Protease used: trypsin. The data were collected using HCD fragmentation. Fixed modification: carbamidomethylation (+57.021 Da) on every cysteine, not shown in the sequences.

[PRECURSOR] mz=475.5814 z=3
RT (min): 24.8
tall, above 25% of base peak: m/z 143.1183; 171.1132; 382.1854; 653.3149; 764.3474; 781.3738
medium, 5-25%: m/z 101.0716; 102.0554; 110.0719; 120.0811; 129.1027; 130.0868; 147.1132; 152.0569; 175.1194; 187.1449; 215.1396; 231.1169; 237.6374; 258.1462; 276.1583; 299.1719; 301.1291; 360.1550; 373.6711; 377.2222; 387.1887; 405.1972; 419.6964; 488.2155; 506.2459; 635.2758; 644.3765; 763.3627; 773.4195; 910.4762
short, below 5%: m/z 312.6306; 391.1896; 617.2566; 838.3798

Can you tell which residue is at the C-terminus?
R, that is, arginine.

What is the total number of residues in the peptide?
Length: 12 residues.

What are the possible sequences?
#1 LTHYHEGLPTTR [almost certain]

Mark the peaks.
Imm-E = 102.0554, Imm-H = 110.0719, y1 = 175.1194, a2 = 187.1449, b2 = 215.1396, y4++ = 237.6374, b6-H2O++ = 382.1854, b6++ = 391.1896, b7++ = 419.6964, y6 = 644.3765, b6-H2O = 763.3627, y7 = 773.4195, b6 = 781.3738, b7 = 838.3798, y8 = 910.4762
Looks chimeric with: AVQFTEEK, charge 2, m/z 476.24; its peaks: y1 = 147.1132, b2 = 171.1132, y2 = 276.1583, b3 = 299.1719, y3 = 405.1972, y4 = 506.2459, y5 = 653.3149